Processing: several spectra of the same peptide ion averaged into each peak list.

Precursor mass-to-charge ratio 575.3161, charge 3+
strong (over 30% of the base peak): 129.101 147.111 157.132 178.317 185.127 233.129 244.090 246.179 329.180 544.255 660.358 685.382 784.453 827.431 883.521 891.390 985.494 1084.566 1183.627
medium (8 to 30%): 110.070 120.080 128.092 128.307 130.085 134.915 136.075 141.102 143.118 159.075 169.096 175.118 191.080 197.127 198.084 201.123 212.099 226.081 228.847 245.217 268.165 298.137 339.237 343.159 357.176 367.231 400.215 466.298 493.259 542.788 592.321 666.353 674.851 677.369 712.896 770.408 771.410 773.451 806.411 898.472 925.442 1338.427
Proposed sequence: LAN[Deamidated]AGIVVSAGHSNATLK
ID confidence: 99%
Alternative assignments: none found
Mods: deamidation on N3
Molecular formula: C74H126N22O25
Theoretical neutral mass: 1722.9264 Da
Explained intensity: 38%
Protein match: N-acetylglucosamine-6-phosphate deacetylase (nagA, P0AF18)
Position in protein: 184-201
Explained peaks: immonium H 110.070, y1-H2O+ 129.101, y1-NH3+ 130.085, y1+ 147.111, a2+ 157.132, b2+ 185.127, internal-N[Deamidated]AG 244.090, internal-N[Deamidated]AGI 357.176, internal-NATL 400.215, y10++ 493.259, y11++ 542.788, y12++ 592.321, y14++ 677.369, y15++ 712.896, y7+ 770.408, y8+ 827.431, y9+ 898.472, y10+ 985.494, y11+ 1084.566, y12+ 1183.627

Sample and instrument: The biological material was derived from Escherichia coli. Frag. method: HCD.